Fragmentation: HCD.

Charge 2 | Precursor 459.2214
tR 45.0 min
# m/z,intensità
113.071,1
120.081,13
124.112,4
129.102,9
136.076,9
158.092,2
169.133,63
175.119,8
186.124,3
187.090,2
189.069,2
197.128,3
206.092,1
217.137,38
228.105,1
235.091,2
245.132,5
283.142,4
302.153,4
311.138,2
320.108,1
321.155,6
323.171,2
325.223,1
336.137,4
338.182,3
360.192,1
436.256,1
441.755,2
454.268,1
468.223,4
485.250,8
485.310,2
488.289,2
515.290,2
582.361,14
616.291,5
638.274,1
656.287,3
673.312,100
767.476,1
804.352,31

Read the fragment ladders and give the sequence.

The uncharged mass of the precursor at m/z 459.2214 (2+) is 916.428 Da.

y series read C-terminus first; origin at water plus a proton (19.018):
y1 175.119: +156.101 = R
y2 338.182: +163.063 = Y
y3 485.250: +147.068 = F
y4 616.291: +131.041 = M
y5 673.312: +57.021 = G
y6 804.352: +131.040 = M
Going from the last y ion to the whole peptide (MH+): 113.08 = L/I

b ions read from the N-terminal end; the starting point is a proton (1.007):
b2 245.132: +244.125 = a gap (could be F + P, or L/I + M, in either order)
b3 302.153: +57.021 = G

The peptide comes out as LMGMFYR, calculated mass 916.430 Da. The ladders do not distinguish L from I.

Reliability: 99%
Fragment ions: 120.081 (F immonium), 136.076 (Y immonium), 158.092 (y1-NH3), 175.119 (y1), 189.069 (int MG), 217.137 (a2), 245.132 (b2), 283.142 (int FY-CO), 302.153 (b3), 311.138 (int FY), 320.108 (int MGM), 321.155 (y2-NH3), 336.137 (int GMF), 338.182 (y2), 468.223 (y3-NH3), 485.250 (y3), 616.291 (y4), 656.287 (y5-NH3), 673.312 (y5), 804.352 (y6)